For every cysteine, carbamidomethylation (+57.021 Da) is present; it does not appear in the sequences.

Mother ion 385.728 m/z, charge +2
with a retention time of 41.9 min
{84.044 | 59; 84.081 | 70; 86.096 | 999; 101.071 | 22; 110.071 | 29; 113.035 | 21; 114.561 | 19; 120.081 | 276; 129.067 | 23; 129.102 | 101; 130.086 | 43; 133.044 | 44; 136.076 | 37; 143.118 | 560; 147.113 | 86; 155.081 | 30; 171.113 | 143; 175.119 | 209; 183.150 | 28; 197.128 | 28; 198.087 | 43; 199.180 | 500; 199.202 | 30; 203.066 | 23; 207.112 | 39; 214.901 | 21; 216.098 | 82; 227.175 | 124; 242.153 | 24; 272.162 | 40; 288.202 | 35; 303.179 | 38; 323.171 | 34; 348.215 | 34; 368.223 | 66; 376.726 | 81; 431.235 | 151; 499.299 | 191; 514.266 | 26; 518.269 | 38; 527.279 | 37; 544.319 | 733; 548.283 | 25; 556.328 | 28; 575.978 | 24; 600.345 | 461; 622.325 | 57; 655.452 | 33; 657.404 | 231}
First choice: GLTNPIR (0.70)
Observed mass: 769.441 Da
Peak labels: 175.119 (y(1)); 288.202 (y(2)); 499.299 (y(4)); 600.345 (y(5)); 171.113 (b(2)); 272.162 (b(3)); 348.215 (y(6)-H2O^2+); 143.118 (a(2)); 376.726 (precursor-H2O^2+); 198.087 (TN-H2O internal); 216.098 (TN internal); 86.096 (imm L/I)

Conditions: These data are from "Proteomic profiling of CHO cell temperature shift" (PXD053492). The sample was sourced from Cricetulus griseus. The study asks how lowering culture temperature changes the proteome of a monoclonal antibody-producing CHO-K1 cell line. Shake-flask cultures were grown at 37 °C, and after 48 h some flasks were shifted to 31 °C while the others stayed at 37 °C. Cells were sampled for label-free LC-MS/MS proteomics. Digested with trypsin. Precursors were fragmented using HCD; instrument: Orbitrap Eclipse.